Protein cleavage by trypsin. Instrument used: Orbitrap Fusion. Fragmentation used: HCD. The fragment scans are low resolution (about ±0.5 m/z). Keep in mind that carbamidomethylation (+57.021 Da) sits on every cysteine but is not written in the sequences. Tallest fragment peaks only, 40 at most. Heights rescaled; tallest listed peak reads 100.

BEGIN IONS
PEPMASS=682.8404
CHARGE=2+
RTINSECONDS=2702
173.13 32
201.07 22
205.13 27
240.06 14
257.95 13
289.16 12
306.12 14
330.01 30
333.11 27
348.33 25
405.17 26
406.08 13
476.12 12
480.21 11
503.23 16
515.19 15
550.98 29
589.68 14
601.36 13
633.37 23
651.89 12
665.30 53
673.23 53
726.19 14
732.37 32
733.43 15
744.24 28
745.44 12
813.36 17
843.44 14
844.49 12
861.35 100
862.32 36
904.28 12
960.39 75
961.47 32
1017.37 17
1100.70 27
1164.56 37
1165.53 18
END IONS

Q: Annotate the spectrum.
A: 333.11 (y3), 503.23 (y5), 732.37 (y7), 861.35 (y8), 960.39 (y9), 1164.56 (y11), 201.07 (b2), 405.17 (b4), 843.44 (y8-H2O), 240.06 (b3-H2O), 173.13 (a2), 476.12 (a5), 633.37 (y12^2 or b6), 733.43 (y7+i), 961.47 (y9+i), 1165.53 (y11+i)

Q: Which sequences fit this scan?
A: VTGM[+15.9949]VETQGLGEK
Assignment confidence: 0.99

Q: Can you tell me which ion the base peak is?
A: The ion at m/z 861.35 is y8, corresponding to the last 8 residues (ETQGLGEK), charge 1+.

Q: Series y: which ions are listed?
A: y3, y5, y7, y8, y9 and y11.